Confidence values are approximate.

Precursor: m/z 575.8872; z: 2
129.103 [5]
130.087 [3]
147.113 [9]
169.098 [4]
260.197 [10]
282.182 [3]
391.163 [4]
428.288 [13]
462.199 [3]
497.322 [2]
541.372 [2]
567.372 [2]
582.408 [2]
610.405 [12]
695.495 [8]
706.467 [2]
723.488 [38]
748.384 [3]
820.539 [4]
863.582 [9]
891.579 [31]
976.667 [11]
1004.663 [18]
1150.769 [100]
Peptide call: RNLLILPALK
Match confidence: 99%
Species: Trichoplusia ni; Order not fixed by the main ion series: R1-L4
Annotated peaks: 147.113 = y1; 260.197 = y2; 428.288 = y4; 541.372 = y5; 497.322 = b4; 610.405 = b5; 723.488 = b6; 820.539 = b7; 891.579 = b8; 1004.663 = b9; 129.103 = y1-H2O; 130.087 = y1-NH3; 706.467 = b6-NH3; 582.408 = a5; 695.495 = a6; 863.582 = a8; 976.667 = a9; 567.372 = prec-NH3^2+; 1150.769 = prec; 169.098 = int. PA; 282.182 = int. LPA

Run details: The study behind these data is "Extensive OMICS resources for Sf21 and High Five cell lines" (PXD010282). Species in the dataset: Spodoptera frugiperda and Trichoplusia ni. Conditions of this sample: strain: High Five; material: cells; extract: tryptic peptides, high pH reversed-phase prefractionated; method: MaxQuant Andromeda peak list, HCD FTMS. The peptides result from digestion with trypsin. Fragment peaks have been charge-reduced to 1+ wherever their charge could be determined.